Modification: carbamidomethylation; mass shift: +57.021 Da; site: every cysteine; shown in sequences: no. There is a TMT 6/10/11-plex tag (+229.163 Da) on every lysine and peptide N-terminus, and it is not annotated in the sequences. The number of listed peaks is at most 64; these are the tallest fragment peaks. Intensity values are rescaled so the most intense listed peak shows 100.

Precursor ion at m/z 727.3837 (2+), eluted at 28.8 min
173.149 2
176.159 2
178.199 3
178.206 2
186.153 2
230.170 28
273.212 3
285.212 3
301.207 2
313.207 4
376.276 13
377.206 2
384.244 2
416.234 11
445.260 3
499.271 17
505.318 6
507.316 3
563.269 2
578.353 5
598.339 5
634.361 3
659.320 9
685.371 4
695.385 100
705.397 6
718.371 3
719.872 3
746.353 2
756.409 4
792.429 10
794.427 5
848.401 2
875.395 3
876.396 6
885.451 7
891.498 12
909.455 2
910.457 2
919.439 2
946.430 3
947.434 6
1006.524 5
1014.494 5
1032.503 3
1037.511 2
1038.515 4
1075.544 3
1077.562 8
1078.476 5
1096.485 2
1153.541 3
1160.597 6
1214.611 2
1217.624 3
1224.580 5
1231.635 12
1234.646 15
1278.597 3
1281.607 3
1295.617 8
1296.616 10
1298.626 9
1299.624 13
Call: M[+15.9949]ADVSAEEK (0.99)
Modifications: oxidation on M1
Cleavages seen: 8 of 8
Source protein: Ubiquitin-associated domain-containing protein 1 (Ubac1, Q8VDI7)
Observed mass: 1452.753 Da
Stretches of unproven order: none
Ion assignments: 376.276 [y1 +K], 505.318 [y2 +E], 634.361 [y3 +E], 705.397 [y4 +A], 792.429 [y5 +S], 891.498 [y6 +V], 1006.524 [y7 +D], 1077.562 [y8 +A], 377.206 [b1 +M[+15.9949]], 563.269 [b3 +AD], 384.244 [b2-64], 499.271 [b3-64], 598.339 [b4-64], 685.371 [b5-64], 756.409 [b6-64], 885.451 [b7-64], 1014.494 [b8-64], 695.385 [precursor-64^2], 230.170 [cleaved tag]
Probably co-isolated: ADQDSEAMK (2+, m/z 726.87): 416.234 [b2], 507.316 [y2], 578.353 [y3], 659.320 [b4], 746.353 [b5], 794.427 [y5], 875.395 [b6], 909.455 [y6], 946.430 [b7], 1037.511 [y7]

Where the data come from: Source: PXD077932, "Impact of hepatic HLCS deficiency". Sample source (organism): Mus musculus. Sample details: run type: fraction series; material: liver; genotype: Hlcs floxed; time: 24 h fasted; tmt mix: eGFP-injected control and iCre-injected Hlcs liver knockout; fraction: 11. Protein digestion was performed with trypsin. Mass spectrometer Orbitrap Fusion Lumos, fragmentation HCD.